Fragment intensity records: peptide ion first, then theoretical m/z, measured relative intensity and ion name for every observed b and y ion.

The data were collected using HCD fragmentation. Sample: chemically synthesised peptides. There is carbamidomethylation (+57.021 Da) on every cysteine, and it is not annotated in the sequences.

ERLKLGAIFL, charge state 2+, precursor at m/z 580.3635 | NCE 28
279.1703,100% <y(2)>|384.7400,9% <b(7)^2>|
441.2820,73% <b(8)^2>|514.8162,55% <b(9)^2>|
515.8422,18% <y(9)^2>|527.3300,18% <b(4)>|
640.4141,18% <b(5)>|768.4727,45% <b(7)>|
881.5567,100% <b(8)>

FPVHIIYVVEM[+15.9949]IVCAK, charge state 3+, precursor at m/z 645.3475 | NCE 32
147.1128,16% <y(1)>|218.1499,23% <y(2)>|
241.1315,1% <b(4)^2>|245.1284,5% <b(2)>|
295.6702,1% <y(5)^2>|297.6736,3% <b(5)^2>|
344.1969,2% <b(3)>|354.2156,10% <b(6)^2>|
369.1879,8% <y(6)^2>|378.1806,100% <y(3)>|
433.7092,7% <y(7)^2>|435.7473,22% <b(7)^2>|
477.2490,97% <y(4)>|481.2558,23% <b(4)>|
483.2434,6% <y(8)^2>|485.2815,15% <b(8)^2>|
534.8157,5% <b(9)^2>|590.3331,67% <y(5)>|
594.3398,44% <b(5)>|599.3370,9% <b(10)^2>|
672.8547,5% <b(11)^2>|707.4239,56% <b(6)>|
729.3967,2% <b(12)^2>|737.3685,52% <y(6)>|
866.4110,66% <y(7)>|870.4872,78% <b(7)>|
965.4794,29% <y(8)>|969.5557,79% <b(8)>|
1064.5479,5% <y(9)>|1068.6240,17% <b(9)>|
1197.6666,9% <b(10)>|1227.6112,2% <y(10)>|
1344.7020,3% <b(11)>

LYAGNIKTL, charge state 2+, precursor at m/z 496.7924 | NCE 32
132.1019,10% <y(1)>|233.1496,21% <y(2)>|
277.1547,76% <b(2)>|348.1918,7% <b(3)>|
361.2445,68% <y(3)>|405.2133,1% <b(4)>|
440.2504,4% <y(8)^2>|474.3286,11% <y(4)>|
519.2562,16% <b(5)>|588.3715,6% <y(5)>|
632.3402,4% <b(6)>|645.3930,33% <y(6)>|
716.4301,100% <y(7)>|861.4828,5% <b(8)>|
879.4935,33% <y(8)>

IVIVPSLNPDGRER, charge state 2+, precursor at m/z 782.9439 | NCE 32
175.1190,25% <y(1)>|213.1598,100% <b(2)>|
304.1616,2% <y(2)>|326.2438,79% <b(3)>|
422.2070,2% <y(7)^2>|425.3122,9% <b(4)>|
517.2841,45% <y(4)>|570.7914,73% <y(10)^2>|
620.3256,24% <y(11)^2>|676.8677,25% <y(12)^2>|
726.4019,10% <y(13)^2>|729.3638,6% <y(6)>|
843.4067,3% <y(7)>|956.4908,2% <y(8)>|
1043.5228,4% <y(9)>|1048.6038,3% <b(10)>|
1140.5756,40% <y(10)>|1239.6440,5% <y(11)>|
1352.7281,3% <y(12)>|1390.7689,4% <b(13)>

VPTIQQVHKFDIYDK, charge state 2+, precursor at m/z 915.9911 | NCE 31
147.1128,38% <y(1)>|197.1284,38% <b(2)>|
262.1397,76% <y(2)>|298.1761,67% <b(3)>|
411.2602,19% <b(4)>|425.2031,81% <y(3)>|
538.2871,62% <y(4)>|539.3188,29% <b(5)>|
647.3511,24% <b(11)^2>|653.3141,19% <y(5)>|
667.3774,43% <b(6)>|703.8932,24% <b(12)^2>|
766.4457,33% <b(7)>|785.4248,10% <b(13)^2>|
800.3825,52% <y(6)>|817.9305,10% <y(13)^2>|
842.9383,24% <b(14)^2>|866.4568,100% <y(14)^2>|
903.5047,24% <b(8)>|928.4775,43% <y(7)>|
1031.5996,29% <b(9)>|1065.5364,71% <y(8)>|
1164.6047,43% <y(9)>|1292.6633,24% <y(10)>|
1293.6949,48% <b(11)>|1420.7219,29% <y(11)>

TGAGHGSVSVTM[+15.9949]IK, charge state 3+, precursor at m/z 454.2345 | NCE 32
147.1128,20% <y(1)>|159.0764,40% <b(2)>|
212.6006,5% <b(5)^2>|230.1135,3% <b(3)>|
241.1113,3% <b(6)^2>|254.6436,2% <y(4)^2>|
260.1969,24% <y(2)>|284.6273,8% <b(7)^2>|
304.1778,2% <y(5)^2>|377.6776,4% <b(9)^2>|
407.2323,20% <y(3)>|424.1939,8% <b(5)>|
427.2118,3% <b(10)^2>|477.7356,1% <b(11)^2>|
481.2154,5% <b(6)>|508.2799,100% <y(4)>|
537.7842,25% <y(10)^2>|566.2950,17% <y(11)^2>|
568.2474,29% <b(7)>|601.8135,19% <y(12)^2>|
607.3484,30% <y(5)>|630.3243,40% <y(13)^2>|
667.3158,14% <b(8)>|694.3804,57% <y(6)>|
754.3478,14% <b(9)>|793.4488,8% <y(7)>|
853.4163,4% <b(10)>|880.4808,8% <y(8)>|
937.5023,25% <y(9)>

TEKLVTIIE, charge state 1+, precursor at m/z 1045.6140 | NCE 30
231.0975,11% <b(2)>|261.1445,6% <y(2)>|
359.1925,32% <b(3)>|472.2766,100% <b(4)>|
571.3450,85% <b(5)>|672.3926,42% <b(6)>|
785.4767,54% <b(7)>|815.5237,4% <y(7)>|
898.5608,16% <b(8)>

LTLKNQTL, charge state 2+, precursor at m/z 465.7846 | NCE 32
132.1019,100% <y(1)>|215.1390,89% <b(2)>|
233.1496,24% <y(2)>|400.2372,6% <b(7)^2>|
475.2511,11% <y(4)>|570.3610,7% <b(5)>|
603.3461,45% <y(5)>|698.4196,38% <b(6)>|
716.4301,75% <y(6)>|799.4672,25% <b(7)>|
817.4778,32% <y(7)>